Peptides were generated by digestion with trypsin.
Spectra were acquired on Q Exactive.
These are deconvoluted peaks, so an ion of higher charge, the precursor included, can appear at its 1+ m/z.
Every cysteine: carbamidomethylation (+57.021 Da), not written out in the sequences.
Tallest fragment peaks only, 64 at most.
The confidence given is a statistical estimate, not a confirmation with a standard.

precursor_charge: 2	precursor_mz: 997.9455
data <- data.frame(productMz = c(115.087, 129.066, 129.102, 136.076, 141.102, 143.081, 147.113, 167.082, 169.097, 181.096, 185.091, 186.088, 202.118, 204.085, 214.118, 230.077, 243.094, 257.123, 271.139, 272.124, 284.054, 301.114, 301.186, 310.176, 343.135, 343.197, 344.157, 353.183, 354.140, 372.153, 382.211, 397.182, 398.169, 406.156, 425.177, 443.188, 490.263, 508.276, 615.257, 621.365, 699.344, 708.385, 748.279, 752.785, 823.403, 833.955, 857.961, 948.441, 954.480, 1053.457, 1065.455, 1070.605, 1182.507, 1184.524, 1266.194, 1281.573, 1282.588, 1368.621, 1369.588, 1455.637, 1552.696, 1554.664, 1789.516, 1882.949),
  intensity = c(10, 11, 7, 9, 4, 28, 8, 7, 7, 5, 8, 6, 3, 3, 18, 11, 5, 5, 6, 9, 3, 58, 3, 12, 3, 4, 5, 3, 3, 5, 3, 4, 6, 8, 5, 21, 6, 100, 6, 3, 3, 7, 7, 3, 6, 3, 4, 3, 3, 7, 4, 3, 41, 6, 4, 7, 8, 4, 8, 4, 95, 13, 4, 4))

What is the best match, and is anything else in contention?
AAAGGDPSSVEDDDSLPTYK [99%]

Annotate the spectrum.
ion	m/z
y4	508.276
y14	1552.696
AGGD internal	301.114
y10	1182.507
b2	143.081
b6	443.188
b3	214.118
y2	310.176
AG internal	129.066
GGD internal	230.077
a2	115.087
immonium Y	136.076
PSS internal	272.124
y1	147.113
PS internal	185.091
y11 M+1	1282.588
y6	708.385
y1-H2O	129.102
y9	1053.457
y11	1281.573
PS-H2O internal	167.082
b4	271.139
AGG internal	186.088
y4-H2O	490.263
PSSVED internal	615.257
AAGG internal	257.123
b6-H2O	425.177
y12	1368.621
y13	1455.637
y5	621.365

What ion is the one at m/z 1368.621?
m/z 1368.621 is labelled y12, which refers to the last 12 residues (SVEDDDSLPTYK), charge 1+.

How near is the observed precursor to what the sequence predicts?
+0.6 ppm, based on a calculated m/z of 997.9449.